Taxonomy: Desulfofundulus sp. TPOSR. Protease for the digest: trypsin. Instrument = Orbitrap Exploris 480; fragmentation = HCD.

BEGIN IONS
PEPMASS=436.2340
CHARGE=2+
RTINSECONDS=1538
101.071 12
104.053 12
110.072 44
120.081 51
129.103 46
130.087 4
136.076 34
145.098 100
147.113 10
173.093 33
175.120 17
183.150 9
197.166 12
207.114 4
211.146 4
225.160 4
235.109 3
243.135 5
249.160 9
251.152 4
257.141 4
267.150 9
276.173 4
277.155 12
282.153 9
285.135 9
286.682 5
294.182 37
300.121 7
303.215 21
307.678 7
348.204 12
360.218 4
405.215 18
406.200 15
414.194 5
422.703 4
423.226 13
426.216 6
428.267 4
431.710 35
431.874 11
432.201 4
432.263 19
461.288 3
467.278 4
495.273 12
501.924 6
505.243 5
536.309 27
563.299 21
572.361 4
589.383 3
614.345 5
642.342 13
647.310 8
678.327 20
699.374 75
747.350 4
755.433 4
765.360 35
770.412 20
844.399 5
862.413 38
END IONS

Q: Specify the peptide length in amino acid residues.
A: A total of 7 residues.

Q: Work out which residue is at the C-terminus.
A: Lysine, symbol K.

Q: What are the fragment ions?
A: 120.081 imm. F | 129.103 y1-H2O+ | 130.087 y1-NH3+ | 136.076 imm. Y | 145.098 a2+ | 147.113 y1+ | 173.093 b2+ | 207.114 internal AY-CO | 235.109 internal AY | 243.135 internal LE | 276.173 y2-H2O+ | 277.155 y2-NH3+ | 294.182 y2+ | 405.215 y3-H2O+ | 406.200 y3-NH3+ | 423.226 y3+ | 536.309 y4+ | 699.374 y5+ | 770.412 y6+

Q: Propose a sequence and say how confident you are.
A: TAYLEFK (confidence 99%)

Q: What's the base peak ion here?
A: m/z 145.098 corresponds to a2+, i.e. the first 2 residues (TA), charge 1+, minus CO.

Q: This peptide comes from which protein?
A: Protein translocase subunit SecD (secD, A0A6N7IUC5, Desulfofundulus thermobenzoicus), residues 122 to 128 (shared; other genes: 1).

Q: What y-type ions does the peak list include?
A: y1, y2, y3, y4, y5 and y6.

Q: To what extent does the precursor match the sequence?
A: m/z calculated: 436.2316. Resulting error: +5.4 ppm.